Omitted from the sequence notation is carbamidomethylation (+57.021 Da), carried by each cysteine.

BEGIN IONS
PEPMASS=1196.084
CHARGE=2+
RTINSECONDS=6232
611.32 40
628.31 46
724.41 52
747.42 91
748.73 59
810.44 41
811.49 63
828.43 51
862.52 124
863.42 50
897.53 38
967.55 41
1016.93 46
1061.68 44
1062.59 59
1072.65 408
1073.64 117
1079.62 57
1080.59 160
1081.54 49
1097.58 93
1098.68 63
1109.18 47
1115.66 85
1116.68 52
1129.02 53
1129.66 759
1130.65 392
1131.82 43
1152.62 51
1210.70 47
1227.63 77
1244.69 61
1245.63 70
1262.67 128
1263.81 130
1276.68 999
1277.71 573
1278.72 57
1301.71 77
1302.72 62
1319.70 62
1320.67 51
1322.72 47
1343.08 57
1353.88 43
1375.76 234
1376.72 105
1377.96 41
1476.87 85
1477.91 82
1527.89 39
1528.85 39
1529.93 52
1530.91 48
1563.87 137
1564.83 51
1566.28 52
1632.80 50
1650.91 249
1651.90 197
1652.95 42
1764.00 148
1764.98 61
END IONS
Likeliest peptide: DIDGNLLSSTVFGPIDETNDIR - confident
Intensity explained: 80%
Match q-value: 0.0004
From protein: Pyruvate dehydrogenase E1 component subunit alpha (pdhA, Q601D7)
Location: 24-45
Cleavage: one end was not made by the enzyme
Ions assigned: 611.32 -> b6-NH3; 628.31 -> b6; 724.41 -> b7-NH3; 747.42 -> y6; 810.44 -> b8-H2O; 811.49 -> b8-NH3; 828.43 -> b8; 862.52 -> y7; 863.42 -> y7 M+1; 897.53 -> b9-H2O; 1072.65 -> y9; 1073.64 -> y9 M+1; 1097.58 -> b11-H2O; 1115.66 -> b11; 1116.68 -> b11 M+1; 1129.66 -> y10; 1130.65 -> y10 M+1; 1244.69 -> b12-H2O; 1245.63 -> b12-NH3; 1262.67 -> b12; 1276.68 -> y11; 1277.71 -> y11 M+1; 1301.71 -> b13-H2O; 1319.70 -> b13; 1320.67 -> b13 M+1; 1375.76 -> y12; 1376.72 -> y12 M+1; 1476.87 -> y13; 1477.91 -> y13 M+1; 1529.93 -> b15; 1530.91 -> b15 M+1; 1563.87 -> y14; 1564.83 -> y14 M+1; 1632.80 -> y15-H2O; 1650.91 -> y15; 1651.90 -> y15 M+1; 1764.00 -> y16; 1764.98 -> y16 M+1

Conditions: Species listed for the study: Mesomycoplasma hyopneumoniae 232 and Mycoplasma feriruminatoris. Sample details: strain: 232; material: cells; medium: Hayflick medium without glucose with 0.5% sodium pyruvate; time: 48 h growth. The protease here was trypsin. Spectra were acquired by CID fragmentation; the instrument was LTQ Orbitrap Velos. Fragment masses are of low resolution, good to about 0.5 m/z.